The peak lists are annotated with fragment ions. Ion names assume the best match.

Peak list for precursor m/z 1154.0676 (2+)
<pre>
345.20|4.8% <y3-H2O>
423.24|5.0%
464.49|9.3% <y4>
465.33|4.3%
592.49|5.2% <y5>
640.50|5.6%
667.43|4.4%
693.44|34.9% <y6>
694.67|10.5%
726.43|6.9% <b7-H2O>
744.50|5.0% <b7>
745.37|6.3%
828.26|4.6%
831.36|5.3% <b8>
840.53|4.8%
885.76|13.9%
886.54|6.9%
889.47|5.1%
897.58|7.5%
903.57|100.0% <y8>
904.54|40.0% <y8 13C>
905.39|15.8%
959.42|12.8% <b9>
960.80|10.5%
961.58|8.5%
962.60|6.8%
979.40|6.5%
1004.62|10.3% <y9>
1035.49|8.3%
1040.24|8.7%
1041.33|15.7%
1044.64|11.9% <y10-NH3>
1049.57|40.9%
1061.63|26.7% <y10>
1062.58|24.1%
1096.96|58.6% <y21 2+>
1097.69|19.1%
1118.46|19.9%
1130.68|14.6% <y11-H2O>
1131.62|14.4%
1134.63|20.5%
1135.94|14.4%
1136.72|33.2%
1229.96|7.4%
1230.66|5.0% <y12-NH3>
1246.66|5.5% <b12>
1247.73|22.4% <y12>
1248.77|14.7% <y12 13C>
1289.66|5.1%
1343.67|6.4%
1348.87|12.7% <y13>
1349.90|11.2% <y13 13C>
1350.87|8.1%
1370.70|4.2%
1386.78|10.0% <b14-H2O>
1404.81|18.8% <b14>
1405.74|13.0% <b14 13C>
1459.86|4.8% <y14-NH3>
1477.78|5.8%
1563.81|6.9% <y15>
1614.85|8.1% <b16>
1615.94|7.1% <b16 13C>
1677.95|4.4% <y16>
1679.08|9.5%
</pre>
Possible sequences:
1. N[Deamidated]GTLDKNSQTVSGTPITQTESK [fairly high]
2. NGTLDKN[Deamidated]SQTVSGTPITQTESK [very low]
The fragments leave the site open.
PTMs: deamidation on N1
Elemental formula: C94H159N27O40
Theoretical neutral mass: 2306.1238 Da
Mass error: -1.4 ppm
Explained intensity: 56%
Cleavages seen: 12 of 21
Source protein: Transcription regulatory protein SNF2 (SNF2, P22082)
Order not fixed by the main ion series: G2-K6, V11-S12, P15-I16, T19-K22

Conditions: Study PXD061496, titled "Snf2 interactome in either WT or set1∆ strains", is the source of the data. Sample from Saccharomyces cerevisiae. Conditions of this sample: material: Snf2-GFP affinity purification; extract: GFP nanobody pull-down, in-gel trypsin digest. The peptides result from digestion with trypsin. Which instrument? Orbitrap Fusion. Fragments were measured at unit resolution, so match them within 0.5 m/z.